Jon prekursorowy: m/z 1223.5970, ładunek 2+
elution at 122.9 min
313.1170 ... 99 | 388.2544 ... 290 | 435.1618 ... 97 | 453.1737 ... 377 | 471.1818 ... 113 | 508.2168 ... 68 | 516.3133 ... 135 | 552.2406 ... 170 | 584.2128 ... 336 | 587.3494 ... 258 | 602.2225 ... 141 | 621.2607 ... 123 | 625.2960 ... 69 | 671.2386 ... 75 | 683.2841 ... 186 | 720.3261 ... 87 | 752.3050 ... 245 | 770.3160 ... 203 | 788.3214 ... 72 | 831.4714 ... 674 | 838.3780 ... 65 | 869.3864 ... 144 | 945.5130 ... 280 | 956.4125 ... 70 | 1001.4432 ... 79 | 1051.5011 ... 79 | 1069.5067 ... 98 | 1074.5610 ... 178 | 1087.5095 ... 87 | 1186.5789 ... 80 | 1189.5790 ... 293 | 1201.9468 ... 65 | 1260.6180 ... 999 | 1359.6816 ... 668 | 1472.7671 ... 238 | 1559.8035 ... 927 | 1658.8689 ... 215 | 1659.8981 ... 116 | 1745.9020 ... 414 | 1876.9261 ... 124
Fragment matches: [(388.2544, "y4"), (516.3133, "y5"), (587.3494, "y6"), (831.4714, "y8"), (945.5130, "y9"), (1074.5610, "y10"), (1189.5790, "y11"), (1260.6180, "y12"), (1359.6816, "y13"), (1472.7671, "y14"), (1559.8035, "y15"), (1658.8689, "y16"), (1745.9020, "y17"), (1876.9261, "y18"), (788.3214, "b9"), (1087.5095, "b12"), (1186.5789, "b13"), (552.2406, "b7-H2O"), (683.2841, "b8-H2O"), (770.3160, "b9-H2O"), (869.3864, "b10-H2O"), (956.4125, "b11-H2O")]
Putative IDs:
#1 VSN(-nh3)GAGTMSVSLVADENPFAQGALK | 65%
#2 something unlisted | 35%

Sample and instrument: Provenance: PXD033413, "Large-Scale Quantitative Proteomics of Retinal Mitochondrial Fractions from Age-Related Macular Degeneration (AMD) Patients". organism=Homo sapiens. Sample details: material: retinal pigment epithelium, organelle-enriched fraction; clinical group: early AMD (Minnesota Grading System stage 2). Proteins were digested with trypsin. Data acquired on Orbitrap Fusion Lumos.